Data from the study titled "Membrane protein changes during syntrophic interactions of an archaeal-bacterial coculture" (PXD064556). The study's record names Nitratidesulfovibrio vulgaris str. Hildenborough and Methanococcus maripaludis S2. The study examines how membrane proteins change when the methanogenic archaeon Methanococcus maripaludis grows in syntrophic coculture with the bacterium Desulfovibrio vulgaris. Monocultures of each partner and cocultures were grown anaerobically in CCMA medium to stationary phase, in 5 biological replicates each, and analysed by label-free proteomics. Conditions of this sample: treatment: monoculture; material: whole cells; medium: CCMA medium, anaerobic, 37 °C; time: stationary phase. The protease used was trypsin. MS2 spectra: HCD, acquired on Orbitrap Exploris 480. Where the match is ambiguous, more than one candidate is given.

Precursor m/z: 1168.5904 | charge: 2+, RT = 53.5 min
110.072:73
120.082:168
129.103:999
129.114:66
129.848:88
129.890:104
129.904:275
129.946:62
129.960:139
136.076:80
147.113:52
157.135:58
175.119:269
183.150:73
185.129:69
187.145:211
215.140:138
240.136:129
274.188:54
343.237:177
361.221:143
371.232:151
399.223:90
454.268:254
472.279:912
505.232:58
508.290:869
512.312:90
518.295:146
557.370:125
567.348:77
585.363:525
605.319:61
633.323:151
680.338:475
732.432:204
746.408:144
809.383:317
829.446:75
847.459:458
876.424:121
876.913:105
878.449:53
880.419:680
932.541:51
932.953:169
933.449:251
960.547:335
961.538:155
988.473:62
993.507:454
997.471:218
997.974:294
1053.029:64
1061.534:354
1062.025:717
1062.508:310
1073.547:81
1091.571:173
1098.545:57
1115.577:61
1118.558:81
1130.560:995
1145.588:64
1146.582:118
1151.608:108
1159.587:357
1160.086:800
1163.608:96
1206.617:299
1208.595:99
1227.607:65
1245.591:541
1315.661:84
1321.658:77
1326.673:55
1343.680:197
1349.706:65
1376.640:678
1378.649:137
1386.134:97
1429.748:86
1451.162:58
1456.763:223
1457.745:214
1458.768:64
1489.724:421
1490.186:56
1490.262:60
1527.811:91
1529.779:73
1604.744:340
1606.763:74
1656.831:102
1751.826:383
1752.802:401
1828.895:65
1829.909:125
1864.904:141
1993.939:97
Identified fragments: y1+ +R 175.12, y2+ +V 274.19, y3+ +S 361.22, y4+ +F 508.29, y6+ +GD 680.34, y7+ +E 809.38, y8+ +A 880.42, y9+ +L 993.51, y10+ +H 1130.56, y11+ +D 1245.59, y12+ +M 1376.64, y13+ +I 1489.72, y14+ +D 1604.74, y15+ +F 1751.83, y15++ 876.42, y16+ +I 1864.90, y16++ 932.95, y17+ +E 1993.94, y17++ 997.47, y18++ +K 1061.53, b2+ +TL 215.14, b3+ +K 343.24, b4+ +E 472.28, b5+ +I 585.36, b6+ +F 732.43, b7+ +D 847.46, b8+ +I 960.55, b9+ +M 1091.57, b10+ +D 1206.62, b11+ +H 1343.68, b12+ +L 1456.76, b13+ +A 1527.81, b14+ +E 1656.83, b16+ +GD 1828.90, b17++ +F 988.47, b4-H2O+ 454.27, b5-H2O+ 567.35, b7-H2O+ 829.45, a2+ 187.15, a5+ 557.37, precursor-H2O++ 1159.59, precursor-NH3++ 1160.09, internal LA-CO 157.14, internal LA 185.13, internal LKE 371.23, internal EIFD 505.23, immonium H 110.07, immonium F 120.08, immonium R 129.11, y16++ iso1 933.45, y17++ iso1 997.97, b16+ iso1 1829.91
Proposed peptide: TLKEIFDIMDHLAEGDFSVR, 0.99
Modified residues: none | Chemical formula: C104H162N26O33S | Calculated mass: 2335.1518 Da | Bonds covered: 17 of 19 | Measured neutral mass: 2335.166 Da | Residues the ladder does not order: T1-L2, G15-D16